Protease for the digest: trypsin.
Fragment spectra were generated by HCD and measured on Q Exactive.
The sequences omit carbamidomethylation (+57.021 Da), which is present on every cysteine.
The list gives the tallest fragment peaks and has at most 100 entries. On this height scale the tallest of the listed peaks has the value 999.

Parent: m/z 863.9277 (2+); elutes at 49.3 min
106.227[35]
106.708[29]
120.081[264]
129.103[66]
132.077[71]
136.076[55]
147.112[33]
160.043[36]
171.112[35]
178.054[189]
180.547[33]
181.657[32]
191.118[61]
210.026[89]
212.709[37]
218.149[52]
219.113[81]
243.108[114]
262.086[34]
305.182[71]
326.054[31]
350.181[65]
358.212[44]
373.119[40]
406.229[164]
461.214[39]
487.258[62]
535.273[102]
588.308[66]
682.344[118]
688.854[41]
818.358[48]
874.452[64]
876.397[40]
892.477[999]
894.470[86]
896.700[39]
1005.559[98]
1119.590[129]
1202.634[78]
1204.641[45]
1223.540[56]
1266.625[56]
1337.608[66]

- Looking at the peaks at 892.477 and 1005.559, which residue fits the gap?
  The interval measures 113.082 and matches leucine or isoleucine (L/I), residue mass 113.084.

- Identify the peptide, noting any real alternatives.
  {"FANQM(ox)NIPLFETSAK": 0.99}

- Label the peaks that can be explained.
  - y1 +K, 147.112
- y2 +A, 218.149
- y3 +S, 305.182
- y4 +T, 406.229
- y5 +E, 535.273
- y6 +F, 682.344
- y8 +PL, 892.477
- y9 +I, 1005.559
- y10 +N, 1119.590
- y11 +M(ox), 1266.625
- b2 +FA, 219.113
- b4 +NQ, 461.214
- y1-H2O, 129.103
- y8-H2O, 874.452
- y11-CH4SO, 1202.634
- y12-H2O 2+, 688.854
- b7-NH3, 818.358
- a2, 191.118
- internal-NQ, 243.108
- internal-M(ox)N, 262.086
- internal-PLF, 358.212
- internal-PLFE, 487.258
- immonium F, 120.081